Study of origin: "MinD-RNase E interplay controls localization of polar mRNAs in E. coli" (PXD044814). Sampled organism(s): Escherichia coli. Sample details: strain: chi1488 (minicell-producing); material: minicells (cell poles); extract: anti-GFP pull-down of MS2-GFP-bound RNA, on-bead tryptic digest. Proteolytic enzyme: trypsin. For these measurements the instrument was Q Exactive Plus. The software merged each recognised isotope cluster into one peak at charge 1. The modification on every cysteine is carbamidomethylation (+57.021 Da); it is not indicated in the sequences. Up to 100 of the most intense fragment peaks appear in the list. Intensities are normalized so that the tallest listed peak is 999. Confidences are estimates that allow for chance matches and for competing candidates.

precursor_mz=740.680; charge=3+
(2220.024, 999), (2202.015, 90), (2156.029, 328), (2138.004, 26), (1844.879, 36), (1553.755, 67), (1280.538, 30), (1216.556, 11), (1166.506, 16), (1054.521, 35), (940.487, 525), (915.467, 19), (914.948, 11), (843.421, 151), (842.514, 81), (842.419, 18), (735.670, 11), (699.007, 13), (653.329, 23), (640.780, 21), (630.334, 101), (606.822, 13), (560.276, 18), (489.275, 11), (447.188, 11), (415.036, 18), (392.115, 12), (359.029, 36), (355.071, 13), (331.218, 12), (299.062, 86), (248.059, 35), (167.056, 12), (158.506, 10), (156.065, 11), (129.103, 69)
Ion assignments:
ion	m/z
y2	331.22
b3	392.12
b7++	447.19
y10++	606.82
y5	630.33
y16+++	653.33
y7	842.42
y15++	914.95
y13	1553.76
p	2220.02
What it could be:
1. M(ox)DEFKPEDELKPDPSDRR, probability 90%
Mods: oxidation on M1 | Monoisotopic mass: 2219.0165 Da | Share of listed intensity explained: 43% | Cleavages seen: 8 of 17 | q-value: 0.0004 | Precursor neutral mass: 2219.018 Da